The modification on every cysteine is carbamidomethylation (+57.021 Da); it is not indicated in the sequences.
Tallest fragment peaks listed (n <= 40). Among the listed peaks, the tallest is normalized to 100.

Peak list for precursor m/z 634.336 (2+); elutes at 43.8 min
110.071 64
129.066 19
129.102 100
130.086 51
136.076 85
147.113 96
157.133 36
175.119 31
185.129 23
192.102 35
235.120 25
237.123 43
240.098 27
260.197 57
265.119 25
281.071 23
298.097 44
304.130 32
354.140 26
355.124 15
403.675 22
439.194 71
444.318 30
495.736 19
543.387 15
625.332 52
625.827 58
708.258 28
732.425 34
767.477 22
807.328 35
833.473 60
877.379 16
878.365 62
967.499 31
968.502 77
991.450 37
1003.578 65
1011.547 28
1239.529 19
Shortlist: {"QQDESHVAILK": "99%"}
Matched intensity: 60%; Bonds covered: 6 of 10; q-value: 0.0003; Measured neutral mass: 1266.657 Da; Residues whose order the peaks leave open: D3-E4, S5-H6, A8-I9
Assigned peaks:
110.071 64 Imm-H
129.066 19 none
129.102 100 y_1-18
130.086 51 y_1-17
136.076 85 none
147.113 96 y_1
157.133 36 internal-AI-28
175.119 31 none
185.129 23 internal-AI
192.102 35 none
235.120 25 none
237.123 43 none
240.098 27 b_2-17
260.197 57 y_2
265.119 25 none
281.071 23 none
298.097 44 none
304.130 32 none
354.140 26 b_3-18
355.124 15 b_3-17
403.675 22 b_7-18^2
439.194 71 b_8-18^2
444.318 30 y_4
495.736 19 b_9-18^2
543.387 15 y_5
625.332 52 prec-18^2
625.827 58 prec-17^2
708.258 28 b_6-17
732.425 34 none
767.477 22 y_7
807.328 35 b_7-17
833.473 60 none
877.379 16 b_8-18
878.365 62 b_8-17
967.499 31 none
968.502 77 none
991.450 37 b_9-17
1003.578 65 none
1011.547 28 y_9
1239.529 19 none

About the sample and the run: Proteolytic enzyme: trypsin. MS instrument: Orbitrap Exploris 480 | fragmentation: HCD.